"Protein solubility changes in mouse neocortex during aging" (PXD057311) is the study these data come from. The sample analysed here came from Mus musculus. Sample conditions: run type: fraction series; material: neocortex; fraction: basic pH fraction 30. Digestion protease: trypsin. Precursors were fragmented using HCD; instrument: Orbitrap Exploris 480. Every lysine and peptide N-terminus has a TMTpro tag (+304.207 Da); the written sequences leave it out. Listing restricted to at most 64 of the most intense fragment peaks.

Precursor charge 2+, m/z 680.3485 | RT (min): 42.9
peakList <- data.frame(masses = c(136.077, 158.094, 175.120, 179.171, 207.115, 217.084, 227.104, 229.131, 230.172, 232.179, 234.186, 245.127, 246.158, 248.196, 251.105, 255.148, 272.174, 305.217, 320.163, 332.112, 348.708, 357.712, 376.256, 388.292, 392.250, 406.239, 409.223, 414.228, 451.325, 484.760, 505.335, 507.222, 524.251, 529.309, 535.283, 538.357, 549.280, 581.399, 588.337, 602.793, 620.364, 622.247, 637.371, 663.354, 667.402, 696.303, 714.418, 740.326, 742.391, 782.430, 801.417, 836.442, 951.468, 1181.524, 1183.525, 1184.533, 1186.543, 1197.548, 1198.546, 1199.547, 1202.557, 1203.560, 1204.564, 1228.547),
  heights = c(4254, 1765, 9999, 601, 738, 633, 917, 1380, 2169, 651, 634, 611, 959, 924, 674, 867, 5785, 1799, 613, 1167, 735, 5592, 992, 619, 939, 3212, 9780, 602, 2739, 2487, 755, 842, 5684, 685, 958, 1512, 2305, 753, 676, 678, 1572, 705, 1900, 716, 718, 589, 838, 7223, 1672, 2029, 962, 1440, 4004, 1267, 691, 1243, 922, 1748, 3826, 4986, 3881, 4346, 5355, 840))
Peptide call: SIDTDDYAR
Estimated probability: 99%
Elemental formula: C51[13C]7H91N13[15N]2O22; Calculated mass: 1358.6639 Da; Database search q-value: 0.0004; Measured neutral mass: 1358.682 Da
Fragment ions: 175.12 [y1+] | 246.16 [y2+] | 409.22 [y3+] | 524.25 [y4+] | 740.33 [y6+] | 392.25 [b1+] | 505.34 [b2+] | 620.36 [b3+] | 836.44 [b5+] | 951.47 [b6+] | 158.09 [y1-NH3+] | 229.13 [y2-NH3+] | 507.22 [y4-NH3+] | 622.25 [y5-NH3+] | 332.11 [internal-DTD] | 136.08 [immonium Y] | 305.22 [tag ion]